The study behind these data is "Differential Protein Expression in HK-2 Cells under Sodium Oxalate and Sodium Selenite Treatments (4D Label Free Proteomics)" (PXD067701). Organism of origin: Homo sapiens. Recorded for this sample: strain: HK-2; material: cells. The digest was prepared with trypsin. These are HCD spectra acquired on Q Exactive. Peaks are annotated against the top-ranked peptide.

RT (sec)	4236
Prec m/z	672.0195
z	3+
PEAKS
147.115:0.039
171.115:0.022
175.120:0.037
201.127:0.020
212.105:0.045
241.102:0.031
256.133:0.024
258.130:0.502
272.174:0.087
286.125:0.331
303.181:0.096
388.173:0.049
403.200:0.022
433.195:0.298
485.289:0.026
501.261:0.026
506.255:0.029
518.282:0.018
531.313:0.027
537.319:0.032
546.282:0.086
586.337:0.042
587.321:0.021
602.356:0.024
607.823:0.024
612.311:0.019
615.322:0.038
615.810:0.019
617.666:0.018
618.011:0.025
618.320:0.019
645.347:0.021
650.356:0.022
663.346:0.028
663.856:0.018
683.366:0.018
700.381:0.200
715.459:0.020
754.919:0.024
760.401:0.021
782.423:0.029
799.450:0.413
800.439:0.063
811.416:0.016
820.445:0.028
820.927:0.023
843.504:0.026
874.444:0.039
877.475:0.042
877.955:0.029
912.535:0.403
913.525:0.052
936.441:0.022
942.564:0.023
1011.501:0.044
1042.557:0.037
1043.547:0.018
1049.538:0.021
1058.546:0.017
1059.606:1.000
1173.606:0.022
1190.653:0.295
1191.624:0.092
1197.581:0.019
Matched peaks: 175.120 y1, 303.181 y2, 760.401 y6, 874.444 y7, 1011.501 y8, 506.255 y8^2, 754.919 y13^2, 820.445 y14^2, 617.666 y16^3
Plausible peptides:
1. YPNMTAVLLHNTQLDQR - good, 90%
Modified residues: none
Chemical formula: C87H140N26O27S
Mass error: +13.1 ppm
Intensity explained: 6%
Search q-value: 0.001
Source protein: Polyribonucleotide nucleotidyltransferase 1, mitochondrial (PNPT1, Q8TCS8)
Location: 699-715
Species: Homo sapiens
Precursor neutral mass: 2013.037 Da
Specificity: one end was not made by the enzyme